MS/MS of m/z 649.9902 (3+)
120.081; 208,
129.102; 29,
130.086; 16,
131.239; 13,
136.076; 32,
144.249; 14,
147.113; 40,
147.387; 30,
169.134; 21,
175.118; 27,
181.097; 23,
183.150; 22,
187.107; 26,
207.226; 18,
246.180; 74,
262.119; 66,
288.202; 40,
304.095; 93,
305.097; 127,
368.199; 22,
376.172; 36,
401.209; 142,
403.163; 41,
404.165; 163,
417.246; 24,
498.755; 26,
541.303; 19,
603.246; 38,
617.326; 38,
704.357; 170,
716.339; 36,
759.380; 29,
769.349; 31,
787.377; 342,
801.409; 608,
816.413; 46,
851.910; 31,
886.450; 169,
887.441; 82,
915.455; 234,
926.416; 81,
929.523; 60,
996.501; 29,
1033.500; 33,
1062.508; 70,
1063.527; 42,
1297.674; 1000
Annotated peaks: y1 at 175.118; y2 at 288.202; y3 at 417.246; y5 at 617.326; y6 at 704.357; y7 at 801.409; y7(2+) at 401.209; y8 at 915.455; y9 at 1062.508; b6 at 603.246; b7 at 716.339; b8 at 787.377; b9 at 886.450; b10 at 1033.500; b17(2+) at 887.441; b8-18 at 769.349; a8 at 759.380; internal FN at 262.119; Imm-F at 120.081; Imm-Y at 136.076
Best match: SGHTGYLAVFNPSAEELR (confidence 0.99)
Elemental formula: C86H130N24O28
Theoretical neutral mass: 1946.9486 Da
Intensity explained: 53%
Cleavages seen: 11 of 17
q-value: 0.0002
Source protein: alpha-glucosidase (LOC113492491, A0A7E5VBV1)
Protein positions: 536-553
Residues the ladder does not order: S1-Y6, A14-E15

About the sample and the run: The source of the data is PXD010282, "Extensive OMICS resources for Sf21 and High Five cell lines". The study covers Spodoptera frugiperda and Trichoplusia ni. Sample details: strain: High Five; material: cells; extract: tryptic peptides, high pH reversed-phase prefractionated; method: MaxQuant Andromeda peak list, HCD FTMS. The proteins were cleaved with trypsin. The software merged each recognised isotope cluster into one peak at charge 1.